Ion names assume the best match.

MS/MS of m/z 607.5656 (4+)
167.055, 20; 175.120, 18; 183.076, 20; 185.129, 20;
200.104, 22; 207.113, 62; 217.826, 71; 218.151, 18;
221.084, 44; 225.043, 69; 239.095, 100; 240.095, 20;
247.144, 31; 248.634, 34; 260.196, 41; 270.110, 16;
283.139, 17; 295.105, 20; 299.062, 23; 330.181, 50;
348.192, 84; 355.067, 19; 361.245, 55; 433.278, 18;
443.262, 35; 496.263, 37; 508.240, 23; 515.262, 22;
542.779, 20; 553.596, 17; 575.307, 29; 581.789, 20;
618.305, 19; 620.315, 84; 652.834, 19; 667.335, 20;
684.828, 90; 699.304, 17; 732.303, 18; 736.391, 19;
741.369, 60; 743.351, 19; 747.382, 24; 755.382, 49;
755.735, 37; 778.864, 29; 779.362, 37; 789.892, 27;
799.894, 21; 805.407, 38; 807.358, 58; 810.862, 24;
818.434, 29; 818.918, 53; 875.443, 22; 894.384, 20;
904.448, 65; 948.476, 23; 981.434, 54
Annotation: 175.12 (y1 +R), 496.26 (y4 +PHS), 248.63 (y4 2+), 620.32 (y12 2+), 684.83 (y13 2+ +E), 741.37 (y14 2+ +L), 805.41 (y15 2+ +Q), 904.45 (y17 2+ +PT), 736.39 (y21 3+), 755.38 (y22 3+ +G), 818.43 (b8), 200.10 (int. GAA)
Proposed peptide: YGGLKTPTQLEGAARGTTEPHSR [fairly confident, 90%]
Monoisotopic mass: 2426.2302 Da; Precursor error: +1.3 ppm; Intensity explained: 26%; Cleavages seen: 9 of 22; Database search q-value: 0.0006; Residues the ladder does not order: G3-T6, P7-T8, G12-E19, P20-S22

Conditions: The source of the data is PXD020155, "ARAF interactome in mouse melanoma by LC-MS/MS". The sample was taken from Mus musculus. Sample conditions: strain: NRAS-mutated mouse melanoma cells; material: cultured melanoma cells; medium: HAM F-12 with 10% fetal bovine serum; extract: anti-ARAF immunoprecipitation, on-bead tryptic digest. Proteolytic enzyme: trypsin. The mass spectrometer used was Q Exactive HF-X, with HCD as the fragmentation method.